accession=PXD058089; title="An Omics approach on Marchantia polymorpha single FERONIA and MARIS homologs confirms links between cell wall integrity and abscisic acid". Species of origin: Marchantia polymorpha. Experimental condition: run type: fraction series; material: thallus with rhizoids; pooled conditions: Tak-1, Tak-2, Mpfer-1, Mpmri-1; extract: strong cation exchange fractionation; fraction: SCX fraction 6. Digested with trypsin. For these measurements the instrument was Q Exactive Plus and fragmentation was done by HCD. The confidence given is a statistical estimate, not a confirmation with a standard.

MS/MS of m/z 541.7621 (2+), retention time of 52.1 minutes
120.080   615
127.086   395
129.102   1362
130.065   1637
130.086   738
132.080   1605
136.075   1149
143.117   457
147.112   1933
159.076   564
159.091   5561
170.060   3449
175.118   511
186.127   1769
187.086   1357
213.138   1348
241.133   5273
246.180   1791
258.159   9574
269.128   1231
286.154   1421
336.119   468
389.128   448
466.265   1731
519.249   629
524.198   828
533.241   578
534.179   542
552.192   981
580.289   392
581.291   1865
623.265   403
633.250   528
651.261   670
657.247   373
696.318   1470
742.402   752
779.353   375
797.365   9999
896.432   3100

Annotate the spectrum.
y(1)-H2O 129.102
y(1)-NH3 130.086
imm. Y 136.075
y(1) 147.112
imm. W 159.091
y(2) 246.180
a(2) 258.159
b(2) 286.154
DGY internal 336.119
TDDG internal 389.128
y(4) 466.265
parent-NH3++ 533.241
y(5) 581.291
y(6) 696.318
y(7)-H2O 779.353
y(7) 797.365
y(8) 896.432

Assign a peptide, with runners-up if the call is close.
1. WVTDDGYVK - almost certain, 99%

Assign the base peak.
At m/z 797.365 the ion is y(7), which denotes the last 7 residues (TDDGYVK), charge 1+.